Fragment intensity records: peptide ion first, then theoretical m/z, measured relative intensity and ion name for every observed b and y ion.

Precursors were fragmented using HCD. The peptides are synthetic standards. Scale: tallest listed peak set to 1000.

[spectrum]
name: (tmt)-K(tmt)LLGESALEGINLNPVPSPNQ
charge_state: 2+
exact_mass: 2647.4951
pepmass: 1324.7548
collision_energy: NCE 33
No.;m/z;norm. int.;Ion
1;147.076;20;y_1+
2;261.119;70;y_2+
3;358.172;1000;y_3+
4;445.204;110;y_4+
5;542.257;1000;y_5+
6;587.428;60;b_1+
7;641.325;30;y_6+
8;728.942;120;b_10++
9;738.378;180;y_7+
10;785.484;110;b_11++
11;813.596;60;b_3+
12;842.506;270;b_12++
13;852.421;50;y_8+
14;870.618;20;b_4+
15;899.048;170;b_13++
16;956.069;340;b_14++
17;999.660;60;b_5+
18;1004.596;40;b_15++
19;1054.130;50;b_16++
20;1086.692;30;b_6+
21;1157.729;60;b_7+
22;1270.813;70;b_8+
23;1399.856;90;b_9+
24;1456.878;50;b_10+
25;1569.962;70;b_11+
26;1684.005;40;b_12+
27;1797.089;20;b_13+
28;1911.132;40;b_14+

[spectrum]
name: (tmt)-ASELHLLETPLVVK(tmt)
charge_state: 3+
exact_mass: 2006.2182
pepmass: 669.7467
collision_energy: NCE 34
No.;m/z;norm. int.;Ion
1;376.276;200;y_1+
2;384.216;1000;b_5++
3;392.778;80;y_5++
4;440.758;580;b_6++
5;443.302;20;y_6++
6;475.344;260;y_2+
7;497.300;210;b_7++
8;517.282;90;b_3+
9;561.821;340;b_8++
10;574.413;190;y_3+
11;612.345;140;b_9++
12;630.366;270;b_4+
13;660.872;30;b_10++
14;687.497;70;y_4+
15;717.414;30;b_11++
16;767.425;120;b_5+
17;784.549;440;y_5+
18;880.509;40;b_6+
19;885.597;90;y_6+
20;993.593;20;b_7+
21;1014.640;70;y_7+
22;1122.636;20;b_8+
23;1127.724;40;y_8+
24;1223.683;10;b_9+

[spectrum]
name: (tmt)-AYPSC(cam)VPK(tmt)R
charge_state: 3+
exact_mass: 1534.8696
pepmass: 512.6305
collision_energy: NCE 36
No.;m/z;norm. int.;Ion
1;175.119;1000;y_1+
2;266.692;20;y_2++
3;301.207;280;b_1+
4;315.218;80;y_3++
5;364.753;50;y_4++
6;444.768;20;y_5++
7;464.271;520;b_2+
8;488.284;130;y_6++
9;536.810;830;y_7++
10;561.323;20;b_3+
11;618.342;500;y_8++
12;648.355;230;b_4+
13;681.386;270;b_8++
14;728.498;30;y_4+
15;808.386;310;b_5+
16;888.529;30;y_5+
17;907.455;100;b_6+
18;975.561;40;y_6+
19;1072.614;220;y_7+

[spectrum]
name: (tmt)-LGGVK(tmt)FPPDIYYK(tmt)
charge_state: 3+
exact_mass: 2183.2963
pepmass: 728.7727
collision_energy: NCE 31
No.;m/z;norm. int.;Ion
1;343.254;130;b_1+
2;376.276;170;y_1+
3;400.276;30;b_2+
4;457.315;260;b_5++
5;514.287;20;y_6++
6;530.850;940;b_6++
7;539.339;170;y_2+
8;556.366;60;b_4+
9;562.813;490;y_7++
10;579.376;130;b_7++
11;685.416;1000;b_9++
12;702.402;190;y_3+
13;741.958;190;b_10++
14;814.976;70;y_9++
15;815.486;500;y_4+
16;823.490;160;b_11++
17;864.510;10;y_10++
18;893.021;40;y_11++
19;905.021;70;b_12++
20;921.532;190;y_12++
21;930.513;60;y_5+
22;1027.566;260;y_6+
23;1060.692;200;b_6+
24;1124.619;490;y_7+
25;1271.687;70;y_8+
26;1369.824;20;b_9+

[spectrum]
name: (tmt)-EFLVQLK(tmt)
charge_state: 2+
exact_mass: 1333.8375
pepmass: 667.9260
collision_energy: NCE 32
No.;m/z;norm. int.;Ion
1;359.213;980;b_1+
2;376.276;800;y_1+
3;489.360;590;y_2+
4;506.281;730;b_2+
5;617.418;990;y_3+
6;619.365;1000;b_3+
7;716.487;790;y_4+
8;718.434;870;b_4+
9;829.571;440;y_5+
10;846.492;640;b_5+
11;959.576;340;b_6+
12;976.639;600;y_6+

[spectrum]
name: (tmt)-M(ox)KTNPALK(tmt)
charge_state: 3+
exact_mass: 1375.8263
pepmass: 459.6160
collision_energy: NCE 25
No.;m/z;norm. int.;Ion
1;245.184;10;y_2++
2;253.154;90;b_2++
3;303.678;100;b_3++
4;329.228;990;y_4++
5;360.699;260;b_4++
6;376.276;570;y_1+
7;386.250;60;y_5++
8;409.226;140;b_5++
9;444.744;250;b_6++
10;489.360;1000;y_2+
11;501.286;70;b_7++
12;505.301;280;b_2+
13;560.397;290;y_3+
14;606.348;90;b_3+
15;657.450;930;y_4+
16;720.391;450;b_4+
17;771.493;40;y_5+

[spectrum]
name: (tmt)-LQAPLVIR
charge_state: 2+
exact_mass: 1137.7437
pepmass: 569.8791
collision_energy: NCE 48
No.;m/z;norm. int.;Ion
1;175.119;1000;y_1+
2;288.203;120;y_2+
3;299.208;10;y_5++
4;343.254;380;b_1+
5;387.271;50;y_3+
6;471.313;510;b_2+
7;500.355;10;y_4+
8;542.350;690;b_3+
9;597.408;100;y_5+
10;639.403;90;b_4+
11;668.445;60;y_6+
12;752.487;200;b_5+
13;796.504;60;y_7+
14;851.555;30;b_6+

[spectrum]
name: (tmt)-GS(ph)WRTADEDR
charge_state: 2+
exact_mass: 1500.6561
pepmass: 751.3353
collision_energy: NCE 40
No.;m/z;norm. int.;Ion
1;175.119;1000;y_1+
2;287.192;120;b_1+
3;290.146;370;y_2+
4;419.188;460;y_3+
5;454.190;10;b_2+
6;524.744;50;y_8++
7;534.215;20;y_4+
8;605.253;30;y_5+
9;706.300;80;y_6+
10;1083.482;10;b_7+
11;1212.525;60;b_8+

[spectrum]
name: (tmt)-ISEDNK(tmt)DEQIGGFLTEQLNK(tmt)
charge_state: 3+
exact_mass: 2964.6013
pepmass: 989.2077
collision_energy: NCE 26
No.;m/z;norm. int.;Ion
1;343.254;220;b_1+
2;376.276;220;y_1+
3;430.286;50;b_2+
4;490.319;430;y_2+
5;559.329;70;b_3+
6;573.332;50;b_6++
7;603.403;310;y_3+
8;630.845;1000;b_7++
9;668.377;40;y_10++
10;674.356;470;b_4+
11;695.367;330;b_8++
12;731.461;290;y_4+
13;759.396;420;b_9++
14;815.938;890;b_10++
15;844.449;230;b_11++
16;860.504;210;y_5+
17;872.960;180;b_12++
18;946.494;410;b_13++
19;961.552;400;y_6+
20;1003.036;450;b_14++
21;1053.560;150;b_15++
22;1074.636;190;y_7+
23;1118.081;200;b_16++
24;1146.634;380;y_16++
25;1182.110;150;b_17++
26;1221.704;30;y_8+
27;1238.652;120;b_18++
28;1278.725;50;y_9+
29;1312.184;70;y_19++
30;1335.747;200;y_10+

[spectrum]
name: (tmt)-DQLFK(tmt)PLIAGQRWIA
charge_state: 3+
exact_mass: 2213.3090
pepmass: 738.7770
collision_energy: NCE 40
No.;m/z;norm. int.;Ion
1;203.139;60;y_2+
2;345.197;740;b_1+
3;389.218;20;y_3+
4;473.256;590;b_2+
5;545.837;1000;b_5++
6;586.340;420;b_3+
7;594.363;110;b_6++
8;650.905;460;b_7++
9;673.378;30;y_5+
10;707.447;310;b_8++
11;730.399;160;y_6+
12;733.408;300;b_4+
13;741.461;100;y_11++
14;742.966;160;b_9++
15;771.476;100;b_10++
16;801.437;250;y_7+
17;814.996;50;y_12++
18;835.506;140;b_11++
19;871.538;30;y_13++
20;913.556;20;b_12++
21;914.521;170;y_8+
22;935.567;160;y_14++
23;1027.605;60;y_9+
24;1090.666;40;b_5+
25;1124.657;620;y_10+
26;1481.915;30;y_11+

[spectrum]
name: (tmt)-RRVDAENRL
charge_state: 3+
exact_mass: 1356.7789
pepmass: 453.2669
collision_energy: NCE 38
No.;m/z;norm. int.;Ion
1;132.102;70;y_1+
2;271.690;140;b_2++
3;321.224;100;b_3++
4;378.738;1000;b_4++
5;386.271;60;b_1+
6;402.246;390;y_3+
7;414.256;70;b_5++
8;478.777;320;b_6++
9;486.765;60;y_8++
10;531.289;90;y_4+
11;535.799;420;b_7++
12;602.326;810;y_5+
13;717.353;140;y_6+
14;816.421;70;y_7+